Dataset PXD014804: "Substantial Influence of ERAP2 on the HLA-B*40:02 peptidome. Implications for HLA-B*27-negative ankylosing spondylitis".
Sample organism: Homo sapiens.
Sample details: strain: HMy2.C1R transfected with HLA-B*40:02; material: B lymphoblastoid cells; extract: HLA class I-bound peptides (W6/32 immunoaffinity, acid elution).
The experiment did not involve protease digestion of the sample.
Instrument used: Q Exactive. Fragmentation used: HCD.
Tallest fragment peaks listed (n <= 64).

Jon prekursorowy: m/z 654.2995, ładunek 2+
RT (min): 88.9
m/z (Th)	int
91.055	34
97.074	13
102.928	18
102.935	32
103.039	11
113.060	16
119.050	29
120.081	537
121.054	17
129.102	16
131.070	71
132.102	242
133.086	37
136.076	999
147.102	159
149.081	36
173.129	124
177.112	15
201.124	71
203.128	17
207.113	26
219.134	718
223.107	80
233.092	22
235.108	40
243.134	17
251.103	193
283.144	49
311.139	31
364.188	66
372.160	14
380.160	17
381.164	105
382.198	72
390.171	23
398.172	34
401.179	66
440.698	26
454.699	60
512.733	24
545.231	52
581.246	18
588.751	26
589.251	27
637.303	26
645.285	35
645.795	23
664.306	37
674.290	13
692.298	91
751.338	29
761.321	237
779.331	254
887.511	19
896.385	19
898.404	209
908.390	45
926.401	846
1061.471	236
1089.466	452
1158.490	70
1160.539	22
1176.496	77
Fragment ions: 132.10 = y1, 219.13 = y2, 382.20 = y3, 401.18 = b3, 545.23 = b5, 692.30 = b6, 779.33 = b7, 390.17 = b7²⁺, 926.40 = b8, 1089.47 = b9, 1176.50 = b10, 588.75 = b10²⁺, 201.12 = y2-H2O, 364.19 = y3-H2O, 674.29 = b6-H2O, 761.32 = b7-H2O, 381.16 = b7-H2O²⁺, 908.39 = b8-H2O, 454.70 = b8-H2O²⁺, 1158.49 = b10-H2O, 664.31 = a6, 751.34 = a7, 898.40 = a8, 1061.47 = a9, 207.11 = int. SF-CO, 223.11 = int. YS-CO, 233.09 = int. YS-H2O, 235.11 = int. SF, 251.10 = int. YS, 283.14 = int. FY-CO, 311.14 = int. FY, 380.16 = int. SFY-H2O, 398.17 = int. SFY, 120.08 = Imm-F, 136.08 = Imm-Y, 589.25 = b10²⁺+i
Shortlist:
- REDGSFSFYSL, probability 0.99
Modifications: none | Monoisotopic mass: 1306.5830 Da | Cleavages seen: 7 of 10 | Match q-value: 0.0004 | Neutral mass: 1306.584 Da | Residues whose order the peaks leave open: R1-D3, G4-S5